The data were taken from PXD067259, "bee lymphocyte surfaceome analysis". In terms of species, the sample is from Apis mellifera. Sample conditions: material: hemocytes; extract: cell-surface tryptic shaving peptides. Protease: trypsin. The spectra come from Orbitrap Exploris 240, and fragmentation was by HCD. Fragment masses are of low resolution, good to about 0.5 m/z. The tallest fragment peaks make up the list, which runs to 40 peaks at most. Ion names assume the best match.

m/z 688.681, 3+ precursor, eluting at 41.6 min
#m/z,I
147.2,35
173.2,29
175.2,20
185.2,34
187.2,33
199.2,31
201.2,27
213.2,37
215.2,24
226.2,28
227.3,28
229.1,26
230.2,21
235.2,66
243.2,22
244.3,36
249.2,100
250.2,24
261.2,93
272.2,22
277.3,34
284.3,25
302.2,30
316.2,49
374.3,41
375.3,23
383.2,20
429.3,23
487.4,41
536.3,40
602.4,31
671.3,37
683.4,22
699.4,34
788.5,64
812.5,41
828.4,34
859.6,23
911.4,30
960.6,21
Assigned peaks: 147.2 -> y(1) +K, 261.2 -> y(2) +N, 487.4 -> y(4) +LI, 602.4 -> y(5) +D, 788.5 -> y(7) +VS, 859.6 -> y(8) +A, 960.6 -> y(9) +T, 277.3 -> b(2) +YI, 683.4 -> b(6), 812.5 -> b(7) +E, 243.2 -> y(2)-H2O, 249.2 -> a(2), 374.3 -> y(3) or b(3)
Putative peptide: YIPHATEYETAVSDLINK
Chance of being right: 99%
Calculated mass: 2063.0211 Da | Matched intensity: 41% | Species: Apis mellifera | Measured neutral mass: 2063.021 Da | Stretches of unproven order: Y1-I2, P3-T6, Y8-E9, V12-S13